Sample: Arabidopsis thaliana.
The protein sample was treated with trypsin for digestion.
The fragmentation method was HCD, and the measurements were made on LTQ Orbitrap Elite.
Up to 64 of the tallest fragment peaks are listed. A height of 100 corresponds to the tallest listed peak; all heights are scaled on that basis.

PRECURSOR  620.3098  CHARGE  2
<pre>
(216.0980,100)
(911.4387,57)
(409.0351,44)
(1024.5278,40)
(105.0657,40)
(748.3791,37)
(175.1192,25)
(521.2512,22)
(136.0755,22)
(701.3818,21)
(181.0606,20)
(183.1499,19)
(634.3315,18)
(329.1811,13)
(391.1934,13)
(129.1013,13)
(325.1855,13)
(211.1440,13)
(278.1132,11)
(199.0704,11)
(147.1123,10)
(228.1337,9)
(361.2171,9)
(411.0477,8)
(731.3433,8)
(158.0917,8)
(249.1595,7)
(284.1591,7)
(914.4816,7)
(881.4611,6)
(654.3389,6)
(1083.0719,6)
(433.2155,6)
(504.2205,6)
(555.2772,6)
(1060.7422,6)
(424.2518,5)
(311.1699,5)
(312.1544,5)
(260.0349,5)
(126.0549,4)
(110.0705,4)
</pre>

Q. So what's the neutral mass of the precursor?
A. 1238.605 Da [(m/z − 1.00728) × 2].

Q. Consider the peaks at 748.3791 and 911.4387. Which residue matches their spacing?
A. Spacing 163.0596 -> tyrosine (Y), residue mass 163.0633.

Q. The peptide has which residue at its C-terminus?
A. R = arginine.

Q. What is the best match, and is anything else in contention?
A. SQLYNLC[+57.0215]SVR
Confidence: 99%
Alternatives: none found

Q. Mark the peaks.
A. {"y1": 175.1192, "y3": 361.2171, "y4": 521.2512, "y5": 634.3315, "y6": 748.3791, "y7": 911.4387, "y8": 1024.5278, "b2": 216.0980, "b3": 329.1811, "y1-NH3": 158.0917, "y4-NH3": 504.2205, "y6-NH3": 731.3433, "b2-NH3": 199.0704, "b3-H2O": 311.1699, "b3-NH3": 312.1544, "int(NL)": 228.1337, "int(YN)": 278.1132, "immonium Y": 136.0755}

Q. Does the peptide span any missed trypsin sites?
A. Missed sites: 0.